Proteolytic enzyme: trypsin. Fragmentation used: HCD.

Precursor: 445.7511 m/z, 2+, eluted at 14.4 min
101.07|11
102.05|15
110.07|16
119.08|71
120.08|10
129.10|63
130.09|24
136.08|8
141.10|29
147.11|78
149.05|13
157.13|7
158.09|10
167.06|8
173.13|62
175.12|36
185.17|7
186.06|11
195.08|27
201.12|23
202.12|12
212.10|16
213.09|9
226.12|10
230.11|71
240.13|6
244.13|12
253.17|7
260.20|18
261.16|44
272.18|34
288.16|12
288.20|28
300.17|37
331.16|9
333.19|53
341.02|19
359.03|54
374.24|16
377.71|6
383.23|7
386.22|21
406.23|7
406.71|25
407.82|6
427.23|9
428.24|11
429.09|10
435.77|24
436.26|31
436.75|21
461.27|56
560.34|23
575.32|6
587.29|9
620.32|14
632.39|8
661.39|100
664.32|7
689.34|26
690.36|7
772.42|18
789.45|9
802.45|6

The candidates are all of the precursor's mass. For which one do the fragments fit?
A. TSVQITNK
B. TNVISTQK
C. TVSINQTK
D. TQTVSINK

D: TQTVSINK. Count of matched b and y ions: 4 for A, 2 for B, 4 for C and 9 for D.

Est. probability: 99%
Explained peaks: y1 (147.11), y2 (261.16), y3 (374.24), y4 (461.27), y5 (560.34), y6 (661.39), y7 (789.45), b2 (230.11), b3 (331.16), y1-H2O (129.10), y1-NH3 (130.09), y2-NH3 (244.13), y7-NH3 (772.42), y7-H2O++ (386.22), b2-H2O (212.10), b2-NH3 (213.09), a2 (202.12), int. TVS (288.16), Imm-Q (101.07)